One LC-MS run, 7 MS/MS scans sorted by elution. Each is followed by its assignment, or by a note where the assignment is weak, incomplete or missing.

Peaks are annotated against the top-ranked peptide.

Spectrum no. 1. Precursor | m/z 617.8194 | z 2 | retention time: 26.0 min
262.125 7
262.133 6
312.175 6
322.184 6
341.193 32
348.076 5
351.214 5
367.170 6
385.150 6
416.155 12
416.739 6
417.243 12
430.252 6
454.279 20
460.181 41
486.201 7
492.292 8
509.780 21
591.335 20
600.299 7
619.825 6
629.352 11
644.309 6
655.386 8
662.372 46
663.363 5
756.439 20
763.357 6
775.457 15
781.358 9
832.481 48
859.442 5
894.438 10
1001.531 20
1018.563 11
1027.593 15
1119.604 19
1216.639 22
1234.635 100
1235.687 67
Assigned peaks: 341.193 [y3], 385.150 [b3-H2O], 416.739 [y8(2+)], 454.279 [y4], 460.181 [b4], 509.780 [y9(2+)], 591.335 [y5], 644.309 [b6], 662.372 [y6], 763.357 [b7-H2O], 775.457 [y7], 781.358 [b7], 832.481 [y8], 894.438 [b8], 1001.531 [y9-NH3], 1018.563 [y9], 1119.604 [y10], 1234.635 [parent]
Proposed peptide: DTWGIAHIHGK - secure, 99%

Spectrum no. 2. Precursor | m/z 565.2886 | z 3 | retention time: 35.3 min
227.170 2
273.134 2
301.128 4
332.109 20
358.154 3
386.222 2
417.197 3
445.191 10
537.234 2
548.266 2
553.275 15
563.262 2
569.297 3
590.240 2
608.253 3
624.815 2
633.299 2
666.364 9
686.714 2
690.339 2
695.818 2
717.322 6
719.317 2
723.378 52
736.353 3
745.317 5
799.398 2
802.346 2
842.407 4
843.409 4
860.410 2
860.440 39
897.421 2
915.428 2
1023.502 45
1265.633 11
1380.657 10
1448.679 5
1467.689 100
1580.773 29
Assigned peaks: 273.134 [int(YH-CO)], 301.128 [int(YH)], 332.109 [int(SDE)], 358.154 [int(YHG)], 445.191 [int(ISDE)], 553.275 [y5], 666.364 [y6], 723.378 [y7], 843.409 [y8-NH3], 860.440 [y8], 1023.502 [y9], 1265.633 [y11], 1380.657 [y12], 1467.689 [y13], 1580.773 [y14]
Proposed peptide: IISDEIYHGLSYAGR - secure, 99%

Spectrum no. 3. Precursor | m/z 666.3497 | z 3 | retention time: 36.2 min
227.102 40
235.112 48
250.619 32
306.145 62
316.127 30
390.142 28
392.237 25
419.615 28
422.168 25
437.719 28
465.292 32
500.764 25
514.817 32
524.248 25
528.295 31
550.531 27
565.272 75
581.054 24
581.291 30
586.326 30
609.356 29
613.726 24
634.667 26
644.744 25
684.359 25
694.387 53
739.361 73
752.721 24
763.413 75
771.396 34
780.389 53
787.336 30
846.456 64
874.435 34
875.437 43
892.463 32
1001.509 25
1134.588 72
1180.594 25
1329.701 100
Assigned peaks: 306.145 [b3], 694.387 [y5], 846.456 [y15(2+)], 1180.594 [y10]
Proposed peptide: YAAIVIDANSGEVLYDKR - uncertain, 60%

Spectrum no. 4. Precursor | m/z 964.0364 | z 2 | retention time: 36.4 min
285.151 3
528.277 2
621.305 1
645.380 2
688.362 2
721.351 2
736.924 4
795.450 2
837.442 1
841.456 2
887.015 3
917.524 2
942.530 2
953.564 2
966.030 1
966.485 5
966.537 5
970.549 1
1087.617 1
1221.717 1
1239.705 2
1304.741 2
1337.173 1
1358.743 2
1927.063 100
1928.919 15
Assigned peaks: 285.151 [b3], 688.362 [y6], 1087.617 [y10], 1221.717 [b13-H2O], 1239.705 [b13], 1927.063 [parent]
Proposed peptide: GVQTALAQALGKTPEVSTR - uncertain, 60%

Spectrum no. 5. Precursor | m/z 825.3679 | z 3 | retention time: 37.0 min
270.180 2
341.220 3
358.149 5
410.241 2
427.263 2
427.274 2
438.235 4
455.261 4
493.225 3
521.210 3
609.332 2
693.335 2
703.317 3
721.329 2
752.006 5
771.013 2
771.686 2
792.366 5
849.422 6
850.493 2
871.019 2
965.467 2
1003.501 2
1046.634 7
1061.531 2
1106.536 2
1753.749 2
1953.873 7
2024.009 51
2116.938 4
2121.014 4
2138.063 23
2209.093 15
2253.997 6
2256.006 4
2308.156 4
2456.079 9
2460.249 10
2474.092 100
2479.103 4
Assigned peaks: 358.149 [b3], 521.210 [b4], 693.335 [a6], 703.317 [b6-H2O], 721.329 [b6], 752.006 [y19(3+)], 771.013 [y20(3+)], 792.366 [b7], 849.422 [y7], 1753.749 [y15], 1953.873 [y17], 2116.938 [y18], 2253.997 [y19], 2474.092 [parent]
Proposed peptide: YGHYSLAAESMYDHPFQWGSK - probable, 90%

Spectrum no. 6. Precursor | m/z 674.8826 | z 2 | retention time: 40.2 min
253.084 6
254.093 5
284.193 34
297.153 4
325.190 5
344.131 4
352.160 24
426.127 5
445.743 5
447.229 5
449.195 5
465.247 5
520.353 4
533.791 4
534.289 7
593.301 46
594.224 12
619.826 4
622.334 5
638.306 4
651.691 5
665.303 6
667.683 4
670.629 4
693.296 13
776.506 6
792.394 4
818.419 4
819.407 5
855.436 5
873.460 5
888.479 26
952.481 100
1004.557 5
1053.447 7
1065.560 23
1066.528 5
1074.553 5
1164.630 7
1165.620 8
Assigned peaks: 284.193 [b3], 594.224 [int(PAYDM(ox))], 855.436 [y7], 888.479 [y8-CH4SO], 952.481 [y8], 1065.560 [y9], 1164.630 [y10]
Proposed peptide: ALVLPAYDM(ox)VLK - probable, 90%

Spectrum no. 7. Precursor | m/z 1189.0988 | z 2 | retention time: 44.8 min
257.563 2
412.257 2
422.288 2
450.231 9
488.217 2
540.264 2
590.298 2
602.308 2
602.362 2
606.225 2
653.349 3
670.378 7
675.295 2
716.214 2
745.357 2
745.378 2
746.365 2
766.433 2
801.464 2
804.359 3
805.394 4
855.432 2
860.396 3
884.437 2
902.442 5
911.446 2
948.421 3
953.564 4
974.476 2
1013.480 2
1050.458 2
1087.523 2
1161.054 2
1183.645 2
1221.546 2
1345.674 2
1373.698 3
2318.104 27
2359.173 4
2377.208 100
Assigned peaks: 540.264 [b5-NH3], 602.362 [y6], 653.349 [b6-NH3], 670.378 [b6], 766.433 [b7-NH3], 902.442 [y17-NH3(2+)], 953.564 [b9], 1183.645 [b11]
Proposed peptide: QSDLLILGLETSC(cam)DETAASVVR - uncertain, 60%

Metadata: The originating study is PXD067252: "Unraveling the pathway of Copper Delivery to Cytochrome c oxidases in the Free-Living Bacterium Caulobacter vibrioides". Sample from Caulobacter vibrioides NA1000. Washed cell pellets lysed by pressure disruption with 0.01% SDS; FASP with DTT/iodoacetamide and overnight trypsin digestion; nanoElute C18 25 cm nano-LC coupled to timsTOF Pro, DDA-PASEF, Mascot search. Recorded for this sample: strain: NA1000; material: whole cells. The digestion used trypsin. The data come from timsTOF Pro.